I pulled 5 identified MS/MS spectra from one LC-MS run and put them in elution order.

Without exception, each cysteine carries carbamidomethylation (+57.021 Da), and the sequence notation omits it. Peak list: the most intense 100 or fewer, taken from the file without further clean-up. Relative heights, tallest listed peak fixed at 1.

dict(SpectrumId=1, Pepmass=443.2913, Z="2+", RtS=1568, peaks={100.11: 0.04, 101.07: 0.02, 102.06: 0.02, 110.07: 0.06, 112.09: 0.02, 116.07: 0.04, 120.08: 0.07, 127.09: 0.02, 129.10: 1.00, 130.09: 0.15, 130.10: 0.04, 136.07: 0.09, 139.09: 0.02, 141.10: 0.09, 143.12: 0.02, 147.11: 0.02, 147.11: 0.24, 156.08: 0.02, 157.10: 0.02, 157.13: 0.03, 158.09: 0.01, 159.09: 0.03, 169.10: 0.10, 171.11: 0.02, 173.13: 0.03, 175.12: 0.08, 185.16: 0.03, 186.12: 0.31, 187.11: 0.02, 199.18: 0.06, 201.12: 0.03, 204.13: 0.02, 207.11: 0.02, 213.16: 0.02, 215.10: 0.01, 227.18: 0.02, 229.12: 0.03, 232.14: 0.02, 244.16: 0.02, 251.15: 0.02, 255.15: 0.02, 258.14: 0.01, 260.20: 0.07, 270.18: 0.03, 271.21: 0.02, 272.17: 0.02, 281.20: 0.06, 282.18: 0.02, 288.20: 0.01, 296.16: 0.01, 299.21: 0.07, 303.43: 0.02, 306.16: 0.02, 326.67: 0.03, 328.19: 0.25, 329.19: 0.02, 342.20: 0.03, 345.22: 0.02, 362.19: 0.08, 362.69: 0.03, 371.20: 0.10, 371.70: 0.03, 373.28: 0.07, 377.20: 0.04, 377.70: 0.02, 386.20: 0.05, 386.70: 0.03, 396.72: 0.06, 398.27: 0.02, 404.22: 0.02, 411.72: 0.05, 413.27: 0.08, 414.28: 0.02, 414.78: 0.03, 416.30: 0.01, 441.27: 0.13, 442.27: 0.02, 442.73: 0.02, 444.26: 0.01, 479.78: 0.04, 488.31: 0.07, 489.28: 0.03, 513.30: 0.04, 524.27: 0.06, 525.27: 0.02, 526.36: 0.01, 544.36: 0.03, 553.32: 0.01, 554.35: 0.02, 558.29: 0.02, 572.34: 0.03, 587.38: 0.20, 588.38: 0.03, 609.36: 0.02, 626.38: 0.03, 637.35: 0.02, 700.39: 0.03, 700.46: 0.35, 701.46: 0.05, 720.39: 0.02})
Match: GKIVDLIK
Reliability: 90%
Alternative assignments: GKIVDLLK (prob. 10%)
I/L variants: identical fragment masses.
Explained intensity: 60%; Precursor neutral mass: 884.568 Da; Stretches of unproven order: none
Peak identities (top candidate):
m/z 129.10: y1-H2O
m/z 130.09: y1-NH3
m/z 130.10: y1-H2O isotope
m/z 147.11: y1
m/z 169.10: b2-NH3
m/z 186.12: b2
m/z 260.20: y2
m/z 271.21: a3
m/z 281.20: b3-H2O
m/z 282.18: b3-NH3
m/z 299.21: b3
m/z 328.19: int IVD
m/z 329.19: int IVD isotope
m/z 342.20: int DLI
m/z 373.28: y3
m/z 398.27: b4
m/z 414.78: y7++
m/z 441.27: int IVDL
m/z 442.27: int IVDL isotope
m/z 488.31: y4
m/z 513.30: b5
m/z 587.38: y5
m/z 588.38: y5 isotope
m/z 609.36: b6-NH3
m/z 626.38: b6
m/z 700.46: y6
m/z 701.46: y6 isotope

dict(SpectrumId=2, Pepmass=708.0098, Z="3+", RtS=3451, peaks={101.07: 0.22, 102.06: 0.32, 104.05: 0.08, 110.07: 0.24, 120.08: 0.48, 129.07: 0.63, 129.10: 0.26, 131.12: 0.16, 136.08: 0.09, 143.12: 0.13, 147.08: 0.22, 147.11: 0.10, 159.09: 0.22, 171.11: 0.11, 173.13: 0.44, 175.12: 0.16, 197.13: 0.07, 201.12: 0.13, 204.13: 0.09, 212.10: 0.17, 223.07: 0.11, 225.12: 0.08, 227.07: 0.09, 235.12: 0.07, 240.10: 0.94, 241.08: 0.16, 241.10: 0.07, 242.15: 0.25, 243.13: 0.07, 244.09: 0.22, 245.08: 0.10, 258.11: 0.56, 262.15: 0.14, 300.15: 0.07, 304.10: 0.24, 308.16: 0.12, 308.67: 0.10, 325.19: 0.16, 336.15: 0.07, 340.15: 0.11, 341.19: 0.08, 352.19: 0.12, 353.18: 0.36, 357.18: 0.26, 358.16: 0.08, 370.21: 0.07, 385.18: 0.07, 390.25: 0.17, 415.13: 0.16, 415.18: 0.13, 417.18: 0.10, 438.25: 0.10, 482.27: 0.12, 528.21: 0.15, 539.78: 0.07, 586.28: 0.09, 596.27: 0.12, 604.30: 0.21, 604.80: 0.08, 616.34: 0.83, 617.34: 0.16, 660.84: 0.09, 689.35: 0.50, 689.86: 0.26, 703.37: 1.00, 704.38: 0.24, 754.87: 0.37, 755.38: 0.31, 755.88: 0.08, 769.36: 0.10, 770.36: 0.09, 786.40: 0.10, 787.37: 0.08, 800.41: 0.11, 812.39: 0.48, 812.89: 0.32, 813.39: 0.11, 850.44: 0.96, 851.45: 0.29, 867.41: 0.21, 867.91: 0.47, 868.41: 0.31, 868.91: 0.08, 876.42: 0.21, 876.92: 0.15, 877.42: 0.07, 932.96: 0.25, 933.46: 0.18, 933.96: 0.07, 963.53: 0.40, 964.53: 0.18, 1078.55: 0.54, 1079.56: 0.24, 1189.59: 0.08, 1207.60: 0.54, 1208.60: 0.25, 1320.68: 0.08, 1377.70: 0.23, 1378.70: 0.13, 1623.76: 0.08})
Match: EQLQDMGLEDLFSPEKSR
Reliability: 99%
Explained intensity: 79%; Precursor neutral mass: 2121.008 Da; Stretches of unproven order: E1-Q2, P14-E15
Peak identities:
m/z 101.07: imm. Q
m/z 102.06: a1
m/z 104.05: imm. M
m/z 120.08: imm. F
m/z 143.12: int GL-CO
m/z 171.11: int GL
m/z 175.12: y1
m/z 225.12: int LE-H2O
m/z 227.07: int ED-H2O
m/z 240.10: b2-H2O
m/z 241.08: b2-NH3
m/z 241.10: b2-H2O isotope
m/z 242.15: int QL
m/z 243.13: int LE
m/z 244.09: int QD
m/z 245.08: int ED
m/z 258.11: b2
m/z 262.15: y2
m/z 300.15: int GLE
m/z 304.10: int DMG
m/z 308.67: y5++
m/z 340.15: int LED-H2O
m/z 352.19: y6++
m/z 353.18: b3-H2O
m/z 357.18: int LQD
m/z 358.16: int LED
m/z 370.21: int QLQ
m/z 390.25: y3
m/z 415.18: int GLED
m/z 417.18: int DMGL
m/z 482.27: y8++
m/z 539.78: y9++
m/z 596.27: b5-H2O
m/z 604.30: y10++
m/z 604.80: y10++ isotope
m/z 616.34: y5
m/z 617.34: y5 isotope
m/z 660.84: y11++
m/z 689.35: y12++
m/z 689.86: y12++ isotope
m/z 703.37: y6
m/z 704.38: y6 isotope
m/z 754.87: y13++
m/z 755.38: y13++ isotope
m/z 755.88: y13++ 2nd isotope
m/z 812.39: y14++
m/z 812.89: y14++ isotope
m/z 813.39: y14++ 2nd isotope
m/z 850.44: y7
m/z 851.45: y7 isotope
m/z 867.41: y15-H2O++
m/z 867.91: y15-NH3++
m/z 868.41: y15-NH3++ isotope
m/z 868.91: y15-NH3++ 2nd isotope
m/z 876.42: y15++
m/z 876.92: y15++ isotope
m/z 877.42: y15++ 2nd isotope
m/z 932.96: y16++
m/z 933.46: y16++ isotope
m/z 933.96: y16++ 2nd isotope
m/z 963.53: y8
m/z 964.53: y8 isotope
m/z 1078.55: y9
m/z 1079.56: y9 isotope
m/z 1189.59: y10-H2O
m/z 1207.60: y10
m/z 1208.60: y10 isotope
m/z 1320.68: y11
m/z 1377.70: y12
m/z 1378.70: y12 isotope
m/z 1623.76: y14

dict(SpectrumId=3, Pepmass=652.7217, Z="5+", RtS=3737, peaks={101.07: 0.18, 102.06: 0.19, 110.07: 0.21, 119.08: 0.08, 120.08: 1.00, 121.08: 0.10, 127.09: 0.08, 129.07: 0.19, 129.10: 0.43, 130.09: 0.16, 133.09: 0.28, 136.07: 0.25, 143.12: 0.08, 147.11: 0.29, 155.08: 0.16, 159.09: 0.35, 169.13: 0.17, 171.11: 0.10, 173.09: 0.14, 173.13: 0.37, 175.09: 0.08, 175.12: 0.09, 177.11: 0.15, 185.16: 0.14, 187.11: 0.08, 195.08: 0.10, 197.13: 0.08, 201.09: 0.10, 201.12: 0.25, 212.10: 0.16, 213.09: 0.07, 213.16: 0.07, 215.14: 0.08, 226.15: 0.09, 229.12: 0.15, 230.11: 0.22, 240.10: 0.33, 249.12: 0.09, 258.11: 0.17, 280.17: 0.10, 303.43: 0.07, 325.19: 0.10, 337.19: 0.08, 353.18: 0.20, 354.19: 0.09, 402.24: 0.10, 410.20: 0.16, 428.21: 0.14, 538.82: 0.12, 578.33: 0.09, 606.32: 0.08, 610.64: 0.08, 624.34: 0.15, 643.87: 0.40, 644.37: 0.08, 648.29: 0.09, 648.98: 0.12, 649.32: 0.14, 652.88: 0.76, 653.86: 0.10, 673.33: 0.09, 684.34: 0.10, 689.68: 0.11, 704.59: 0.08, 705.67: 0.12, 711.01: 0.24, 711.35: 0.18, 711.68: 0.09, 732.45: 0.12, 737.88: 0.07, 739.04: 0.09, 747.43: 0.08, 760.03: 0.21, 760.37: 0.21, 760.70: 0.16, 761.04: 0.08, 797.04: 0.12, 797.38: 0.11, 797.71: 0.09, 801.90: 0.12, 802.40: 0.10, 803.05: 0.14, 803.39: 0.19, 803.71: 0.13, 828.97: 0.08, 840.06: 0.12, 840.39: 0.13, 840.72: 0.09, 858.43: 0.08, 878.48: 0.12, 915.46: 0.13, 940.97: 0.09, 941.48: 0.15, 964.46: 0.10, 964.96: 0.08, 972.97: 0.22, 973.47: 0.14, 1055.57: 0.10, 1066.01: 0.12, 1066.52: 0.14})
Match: EQLGPVTQEFWDNLEKETASLRQEM(+15.99)HK
Reliability: 90%
Explained intensity: 51%; Precursor neutral mass: 3258.572 Da; Stretches of unproven order: E1-Q2, L3-G4, P5-V6, T7-Q8, N13-L14, E15-K16, E17-H26
Peak identities:
m/z 101.07: imm. Q
m/z 102.06: a1
m/z 110.07: imm. H
m/z 120.08: imm. F
m/z 121.08: imm. F isotope
m/z 129.10: y1-H2O
m/z 130.09: y1-NH3
m/z 147.11: y1
m/z 159.09: imm. W
m/z 230.11: a2
m/z 240.10: b2-H2O
m/z 258.11: b2
m/z 353.18: b3-H2O
m/z 354.19: b3-H2O isotope
m/z 410.20: b4-H2O
m/z 428.21: b4
m/z 606.32: b6-H2O
m/z 610.64: y15+++
m/z 624.34: b6
m/z 648.98: y16+++
m/z 649.32: y16+++ isotope
m/z 673.33: y11++
m/z 711.01: y17+++
m/z 711.35: y17+++ isotope
m/z 711.68: y17+++ 2nd isotope
m/z 760.03: y18+++
m/z 760.37: y18+++ isotope
m/z 760.70: y18+++ 2nd isotope
m/z 761.04: y18+++ 3rd isotope
m/z 801.90: y13++
m/z 802.40: y13++ isotope
m/z 803.05: y19+++
m/z 803.39: y19+++ isotope
m/z 803.71: y19+++ 2nd isotope
m/z 915.46: y15++
m/z 940.97: y16-CH4SO++
m/z 941.48: y16-CH4SO++ isotope
m/z 964.46: b9-H2O
m/z 972.97: y16++
m/z 973.47: y16++ isotope
m/z 1066.01: y17++
m/z 1066.52: y17++ isotope

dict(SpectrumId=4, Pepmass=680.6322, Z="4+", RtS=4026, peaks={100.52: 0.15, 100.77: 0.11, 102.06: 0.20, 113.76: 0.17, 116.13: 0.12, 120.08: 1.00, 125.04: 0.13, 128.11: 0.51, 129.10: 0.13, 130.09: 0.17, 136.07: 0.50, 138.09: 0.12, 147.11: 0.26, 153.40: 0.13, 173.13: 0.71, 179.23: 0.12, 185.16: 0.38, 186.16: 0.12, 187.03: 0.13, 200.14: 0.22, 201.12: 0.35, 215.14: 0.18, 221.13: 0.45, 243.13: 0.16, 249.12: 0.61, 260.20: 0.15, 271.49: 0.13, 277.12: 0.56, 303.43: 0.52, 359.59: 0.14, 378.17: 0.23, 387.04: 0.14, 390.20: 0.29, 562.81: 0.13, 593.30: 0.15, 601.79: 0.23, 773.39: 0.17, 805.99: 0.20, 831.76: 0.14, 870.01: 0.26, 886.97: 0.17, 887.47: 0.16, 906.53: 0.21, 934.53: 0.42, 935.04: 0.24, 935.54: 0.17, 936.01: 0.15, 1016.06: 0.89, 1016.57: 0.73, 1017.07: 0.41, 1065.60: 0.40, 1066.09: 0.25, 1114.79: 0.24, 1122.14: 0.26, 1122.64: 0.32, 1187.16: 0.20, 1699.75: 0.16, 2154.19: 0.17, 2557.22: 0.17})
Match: VTFELVYEELLARHLGAYELLLK
Reliability: 90%
Explained intensity: 64%; Precursor neutral mass: 2718.500 Da; Stretches of unproven order: V1-T2, F3-E4, E9-L15, A17-L21
Peak identities:
m/z 102.06: imm. E
m/z 120.08: imm. F
m/z 129.10: y1-H2O
m/z 130.09: y1-NH3
m/z 136.07: imm. Y
m/z 147.11: y1
m/z 173.13: a2
m/z 201.12: b2
m/z 215.14: int EL-CO
m/z 221.13: int TF-CO
m/z 243.13: int EL
m/z 249.12: int TF
m/z 260.20: y2
m/z 277.12: int FE
m/z 378.17: int TFE
m/z 390.20: int FEL
m/z 870.01: y15++
m/z 906.53: y8
m/z 934.53: y16++
m/z 935.04: y16++ isotope
m/z 935.54: y16++ 2nd isotope
m/z 936.01: b16++
m/z 1016.06: y17++
m/z 1016.57: y17++ isotope
m/z 1017.07: y17++ 2nd isotope
m/z 1065.60: y18++
m/z 1122.14: y19++
m/z 1122.64: y19++ isotope

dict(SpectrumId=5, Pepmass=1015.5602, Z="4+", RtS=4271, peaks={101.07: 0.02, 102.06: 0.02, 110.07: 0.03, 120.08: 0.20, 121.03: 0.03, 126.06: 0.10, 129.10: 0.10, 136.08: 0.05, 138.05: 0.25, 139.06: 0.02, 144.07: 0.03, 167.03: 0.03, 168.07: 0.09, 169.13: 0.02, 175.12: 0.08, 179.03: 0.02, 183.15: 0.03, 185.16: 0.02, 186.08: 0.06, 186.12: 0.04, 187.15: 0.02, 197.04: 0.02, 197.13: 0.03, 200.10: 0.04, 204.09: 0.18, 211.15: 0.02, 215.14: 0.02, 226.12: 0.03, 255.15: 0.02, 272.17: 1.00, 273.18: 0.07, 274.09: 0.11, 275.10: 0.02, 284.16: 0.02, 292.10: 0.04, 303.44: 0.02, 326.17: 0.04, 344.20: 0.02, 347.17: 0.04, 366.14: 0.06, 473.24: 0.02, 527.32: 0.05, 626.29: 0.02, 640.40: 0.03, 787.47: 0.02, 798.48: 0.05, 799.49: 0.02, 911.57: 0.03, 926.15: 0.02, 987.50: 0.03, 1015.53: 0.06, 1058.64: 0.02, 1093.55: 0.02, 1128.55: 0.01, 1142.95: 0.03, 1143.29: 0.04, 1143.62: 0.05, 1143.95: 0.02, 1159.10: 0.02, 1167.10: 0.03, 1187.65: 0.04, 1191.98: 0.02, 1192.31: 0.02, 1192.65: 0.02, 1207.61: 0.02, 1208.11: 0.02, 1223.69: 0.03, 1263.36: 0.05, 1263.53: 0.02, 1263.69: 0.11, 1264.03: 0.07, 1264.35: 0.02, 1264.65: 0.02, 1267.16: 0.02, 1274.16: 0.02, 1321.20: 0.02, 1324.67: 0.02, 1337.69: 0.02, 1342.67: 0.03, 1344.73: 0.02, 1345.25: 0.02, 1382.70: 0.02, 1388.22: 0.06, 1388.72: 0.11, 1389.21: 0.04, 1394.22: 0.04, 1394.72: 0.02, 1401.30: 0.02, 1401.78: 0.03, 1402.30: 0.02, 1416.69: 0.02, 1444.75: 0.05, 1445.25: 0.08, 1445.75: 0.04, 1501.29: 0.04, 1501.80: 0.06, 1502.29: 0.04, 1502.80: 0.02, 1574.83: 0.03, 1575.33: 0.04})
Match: LTFPLDYHLNQPFIFVLRDTDTGALLFIGKILDPR
Reliability: 90%
Explained intensity: 56%; Precursor neutral mass: 4058.212 Da; Stretches of unproven order: L1-T2, F3-H8, L9-Q11, P12-A24, G29-D33
Peak identities:
m/z 101.07: imm. Q
m/z 110.07: imm. H
m/z 120.08: imm. F
m/z 136.08: imm. Y
m/z 175.12: y1
m/z 183.15: int PL-CO
m/z 186.12: int GK
m/z 187.15: a2
m/z 197.13: b2-H2O
m/z 211.15: int PL
m/z 215.14: b2
m/z 226.12: int QP
m/z 255.15: y2-NH3
m/z 272.17: y2
m/z 273.18: y2 isotope
m/z 326.17: int PLD
m/z 344.20: b3-H2O
m/z 473.24: int FPLD
m/z 626.29: int PLDYH
m/z 798.48: y7
m/z 799.49: y7 isotope
m/z 911.57: y8
m/z 987.50: b8
m/z 1058.64: y9
m/z 1263.36: b33+++
m/z 1263.69: b33+++ isotope
m/z 1264.03: b33+++ 2nd isotope
m/z 1264.35: b33+++ 3rd isotope
m/z 1264.65: b21-H2O++
m/z 1324.67: b11-H2O
m/z 1342.67: b11
m/z 1388.22: b24++
m/z 1388.72: b24++ isotope
m/z 1389.21: b24++ 2nd isotope
m/z 1444.75: b25++
m/z 1445.25: b25++ isotope
m/z 1445.75: b25++ 2nd isotope
m/z 1501.29: b26++
m/z 1501.80: b26++ isotope
m/z 1502.29: b26++ 2nd isotope
m/z 1502.80: b26++ 3rd isotope
m/z 1574.83: b27++
m/z 1575.33: b27++ isotope

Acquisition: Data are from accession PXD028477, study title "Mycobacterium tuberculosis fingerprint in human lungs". Species listed for the study: Homo sapiens and Mycobacterium tuberculosis H37Rv. Cleavage enzyme: trypsin. The measurements were made on Q Exactive HF-X.